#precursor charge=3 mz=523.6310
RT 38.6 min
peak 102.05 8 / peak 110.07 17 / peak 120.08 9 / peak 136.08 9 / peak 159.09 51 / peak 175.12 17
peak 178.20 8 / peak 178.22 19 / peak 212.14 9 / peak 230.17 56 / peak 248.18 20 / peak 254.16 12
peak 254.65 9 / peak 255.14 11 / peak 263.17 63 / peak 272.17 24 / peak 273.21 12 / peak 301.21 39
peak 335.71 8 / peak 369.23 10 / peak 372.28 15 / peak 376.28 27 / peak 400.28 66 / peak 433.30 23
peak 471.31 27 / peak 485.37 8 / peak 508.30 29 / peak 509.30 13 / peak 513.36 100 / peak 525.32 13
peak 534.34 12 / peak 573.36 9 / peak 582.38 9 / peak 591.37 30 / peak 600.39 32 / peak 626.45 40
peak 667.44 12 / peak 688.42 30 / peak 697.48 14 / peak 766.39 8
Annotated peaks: 175.12 y1 +R, 272.17 y2 +P, 525.32 y4 +PR, 263.17 y4²⁺, 301.21 b1 +[+229.1629]-A, 400.28 b2 +V, 513.36 b3 +L, 600.39 b4 +S, 254.16 y2-H2O, 255.14 y2-NH3, 508.30 y4-NH3, 254.65 y4-NH3²⁺, 766.39 y6-NH3, 582.38 b4-H2O, 273.21 a1, 372.28 a2, 485.37 a3, 102.05 imm E, 159.09 imm W, 230.17 cleaved tag
Interpretation: [+229.1629]-AVLSWEEPRPR
Confidence: 0.99
Other contenders: none close
Chemical formula: C68[13C]4H114N19[15N]O19
Mass error: +2.4 ppm
Matched intensity: 63%
Source protein: Myomesin-3 (Myom3, A2ABU4)
Position in protein: 518-528
Observed mass: 1567.871 Da
Order not shown by the fragments: W5-E7, P8-R9

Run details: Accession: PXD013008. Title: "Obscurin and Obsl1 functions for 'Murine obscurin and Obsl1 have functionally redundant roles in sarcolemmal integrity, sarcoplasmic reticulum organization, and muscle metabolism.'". The sample comes from Mus musculus. Sample details: run type: fraction series; material: soleus muscle. The proteins underwent trypsin digestion. Acquired on LTQ Orbitrap Elite with HCD.